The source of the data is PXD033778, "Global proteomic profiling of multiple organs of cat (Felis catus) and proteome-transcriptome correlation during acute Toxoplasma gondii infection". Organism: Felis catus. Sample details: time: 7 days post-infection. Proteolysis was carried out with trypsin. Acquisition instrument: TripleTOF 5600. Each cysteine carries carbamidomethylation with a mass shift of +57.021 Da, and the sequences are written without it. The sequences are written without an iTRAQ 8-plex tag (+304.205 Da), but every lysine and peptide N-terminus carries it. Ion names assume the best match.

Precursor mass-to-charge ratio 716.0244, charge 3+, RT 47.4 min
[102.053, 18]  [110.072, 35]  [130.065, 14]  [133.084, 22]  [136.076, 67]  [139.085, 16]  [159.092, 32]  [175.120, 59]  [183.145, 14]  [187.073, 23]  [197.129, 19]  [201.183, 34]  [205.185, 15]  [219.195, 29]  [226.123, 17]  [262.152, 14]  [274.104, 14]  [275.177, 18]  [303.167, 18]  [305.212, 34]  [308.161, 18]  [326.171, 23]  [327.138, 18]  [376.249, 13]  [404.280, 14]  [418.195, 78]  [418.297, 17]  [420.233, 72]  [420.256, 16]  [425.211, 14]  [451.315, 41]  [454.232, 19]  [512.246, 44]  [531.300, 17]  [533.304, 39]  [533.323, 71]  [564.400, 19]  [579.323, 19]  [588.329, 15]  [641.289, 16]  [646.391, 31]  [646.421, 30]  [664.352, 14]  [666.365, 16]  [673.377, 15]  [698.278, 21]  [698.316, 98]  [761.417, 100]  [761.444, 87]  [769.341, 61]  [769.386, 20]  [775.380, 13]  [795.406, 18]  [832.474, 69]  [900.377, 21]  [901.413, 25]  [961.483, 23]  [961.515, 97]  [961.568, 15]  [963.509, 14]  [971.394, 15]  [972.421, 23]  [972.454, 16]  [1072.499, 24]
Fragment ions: 175.120 = y(1) +R, 262.152 = y(2) +S, 425.211 = y(3) +Y, 512.246 = y(4) +S, 641.289 = y(5) +E, 698.316 = y(6) +G, 769.341 = y(7) +A, 900.377 = y(8) +M, 420.233 = b(1) +D, 533.323 = b(2) +L, 761.444 = b(4) +LD, 832.474 = b(5) +A, 961.515 = b(6) +E, 187.073 = internal DA, 274.104 = internal GES, 102.053 = E immonium, 136.076 = Y immonium, 305.212 = cleaved tag
Likeliest peptide: DLLDAELTAMAGESYSR
Confidence: confident, 99%
Mods: only the fixed ones
Precursor error: -2.5 ppm
Matched intensity: 45%
From protein: Serine/threonine-protein kinase mTOR (MTOR, A0ABI8AKT5)
Observed mass: 2145.051 Da